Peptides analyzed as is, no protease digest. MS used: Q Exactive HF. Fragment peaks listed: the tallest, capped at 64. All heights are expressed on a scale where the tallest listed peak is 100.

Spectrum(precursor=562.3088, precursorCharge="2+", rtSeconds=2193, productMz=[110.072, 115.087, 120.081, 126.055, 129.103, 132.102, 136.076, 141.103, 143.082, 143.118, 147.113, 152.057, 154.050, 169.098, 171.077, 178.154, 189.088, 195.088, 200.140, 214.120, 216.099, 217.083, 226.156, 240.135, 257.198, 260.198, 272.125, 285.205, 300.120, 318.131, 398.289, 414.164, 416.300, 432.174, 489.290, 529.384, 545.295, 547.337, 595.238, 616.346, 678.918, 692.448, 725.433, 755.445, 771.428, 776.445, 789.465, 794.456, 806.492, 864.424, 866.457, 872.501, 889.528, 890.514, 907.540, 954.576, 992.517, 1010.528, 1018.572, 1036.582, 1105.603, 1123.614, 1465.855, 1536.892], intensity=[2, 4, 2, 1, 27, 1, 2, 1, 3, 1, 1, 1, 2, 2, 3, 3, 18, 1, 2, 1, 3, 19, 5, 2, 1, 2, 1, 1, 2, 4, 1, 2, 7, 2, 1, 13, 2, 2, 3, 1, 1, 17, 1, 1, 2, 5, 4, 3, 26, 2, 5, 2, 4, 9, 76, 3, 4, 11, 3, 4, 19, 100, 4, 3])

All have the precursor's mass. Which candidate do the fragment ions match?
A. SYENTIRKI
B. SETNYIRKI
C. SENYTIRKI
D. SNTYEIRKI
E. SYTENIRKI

B fits best. b and y ions matched: 8 for A, 14 for B, 10 for C, 8 for D and 8 for E.

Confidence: very strong, 99%
Ion assignments: y1 132.102; Y immonium 136.076; a2 189.088; internal TN 216.099; b2 217.083; y2 260.198; internal RK 285.205; b3-H2O 300.120; b3 318.131; y3-H2O 398.289; b4-H2O 414.164; y3 416.300; b4 432.174; y4 529.384; b5 595.238; y5 692.448; y6-NH3 789.465; y6 806.492; b7 864.424; y7-H2O 889.528; y7-NH3 890.514; y7 907.540; b8 992.517; y8-H2O 1018.572; y8 1036.582; precursor 1123.614